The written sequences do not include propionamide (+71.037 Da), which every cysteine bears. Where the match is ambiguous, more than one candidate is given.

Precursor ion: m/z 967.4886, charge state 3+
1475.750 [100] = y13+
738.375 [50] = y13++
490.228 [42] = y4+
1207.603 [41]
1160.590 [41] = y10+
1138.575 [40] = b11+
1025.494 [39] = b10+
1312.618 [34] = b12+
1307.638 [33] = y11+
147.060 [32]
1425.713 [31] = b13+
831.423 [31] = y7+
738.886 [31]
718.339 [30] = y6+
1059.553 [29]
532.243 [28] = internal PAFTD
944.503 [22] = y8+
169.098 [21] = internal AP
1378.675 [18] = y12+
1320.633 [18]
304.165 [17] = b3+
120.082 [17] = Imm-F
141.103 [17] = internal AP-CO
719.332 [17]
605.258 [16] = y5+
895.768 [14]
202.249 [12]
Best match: GFVAPHGMDLICIPAFTDIIIDGEER
Estimated confidence: secure, 99%
Formula: C130H202N32O39S2
Precursor error: +6.6 ppm
Intensity explained: 76%
Bond coverage: 13 of 25
From protein: Stage V sporulation protein S (SAMN02745219_00352, A0A1M6B960)
Precursor neutral mass: 2899.444 Da
Order taken from the database: G1-V3, A4-L10, T17-D18, G23-R26

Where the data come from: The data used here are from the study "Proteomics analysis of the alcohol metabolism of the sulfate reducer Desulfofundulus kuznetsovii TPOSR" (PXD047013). Species sampled: Desulfofundulus sp. TPOSR. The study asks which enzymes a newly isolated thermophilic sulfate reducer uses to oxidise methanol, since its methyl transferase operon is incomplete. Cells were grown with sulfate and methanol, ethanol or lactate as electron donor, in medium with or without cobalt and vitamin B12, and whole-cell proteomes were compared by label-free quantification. The proteins were cleaved with trypsin. Measured on Orbitrap Exploris 480 (HCD).